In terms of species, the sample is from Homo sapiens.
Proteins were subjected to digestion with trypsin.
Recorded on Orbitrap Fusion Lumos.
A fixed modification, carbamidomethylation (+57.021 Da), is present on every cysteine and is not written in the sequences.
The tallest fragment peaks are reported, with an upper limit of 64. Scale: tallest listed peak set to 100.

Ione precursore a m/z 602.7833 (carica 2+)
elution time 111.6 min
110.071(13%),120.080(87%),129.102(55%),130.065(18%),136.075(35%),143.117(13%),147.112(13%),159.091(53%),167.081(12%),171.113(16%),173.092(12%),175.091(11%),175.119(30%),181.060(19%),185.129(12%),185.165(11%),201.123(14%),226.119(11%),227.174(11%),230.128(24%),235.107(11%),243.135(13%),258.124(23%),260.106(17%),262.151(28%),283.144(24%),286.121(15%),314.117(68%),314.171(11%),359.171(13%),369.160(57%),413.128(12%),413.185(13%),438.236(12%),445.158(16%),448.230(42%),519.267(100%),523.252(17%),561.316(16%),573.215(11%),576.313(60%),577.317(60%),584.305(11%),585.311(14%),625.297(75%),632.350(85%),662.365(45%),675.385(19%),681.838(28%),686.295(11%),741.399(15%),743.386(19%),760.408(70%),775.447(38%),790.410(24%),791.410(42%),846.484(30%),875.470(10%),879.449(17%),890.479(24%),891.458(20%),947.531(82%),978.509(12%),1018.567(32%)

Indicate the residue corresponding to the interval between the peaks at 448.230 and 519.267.
That is a gap of 71.037, so it matches alanine (A) (residue mass 71.037).

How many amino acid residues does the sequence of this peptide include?
10 residues.

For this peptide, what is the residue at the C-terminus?
Arginine (R)

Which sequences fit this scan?
[Gln->pyro-Glu]-QMAMQIAWSR (0.99)

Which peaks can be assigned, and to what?
159.091 W immonium, 175.119 y1, 262.151 y2, 286.121 a3, 314.117 b3, 445.158 b4, 448.230 y3, 519.267 y4, 573.215 b5, 632.350 y5, 686.295 b6, 743.386 y6-17, 760.408 y6